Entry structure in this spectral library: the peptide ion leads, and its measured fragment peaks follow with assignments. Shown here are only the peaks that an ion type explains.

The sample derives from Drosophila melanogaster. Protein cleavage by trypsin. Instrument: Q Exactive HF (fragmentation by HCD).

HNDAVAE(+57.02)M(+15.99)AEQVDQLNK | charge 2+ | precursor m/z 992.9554
```
(147.113;104) <y1>
(235.082;125) <b2-17>
(244.092;132) <int DQ>
(252.109;785) <b2>
(261.156;618) <y2>
(301.115;167) <int NDA>
(343.160;90) <int QVD>
(349.124;122) <b3-18>
(367.135;385) <b3>
(374.238;179) <y3>
(438.173;576) <b4>
(476.181;135) <int AE(+57.02)M(+15.99)A>
(485.273;150) <y4-17>
(502.295;471) <y4>
(537.238;999) <b5>
(591.252;97) <b6-17>
(608.281;377) <b6>
(617.325;459) <y5>
(716.395;157) <y6>
(794.338;635) <b7>
(844.460;214) <y7>
(941.376;130) <b8>
(960.955;584) <prec-64^2>
(1012.409;106) <b9>
(1127.563;196) <y10-64>
(1141.473;121) <b10>
(1269.529;137) <b11>
(1368.596;139) <b12>
(1377.607;140) <y11>
(1384.664;537) <y12-64>
(1448.660;570) <y12>
(1483.632;348) <b13>
(1724.748;161) <b15>
```
How sure: fairly high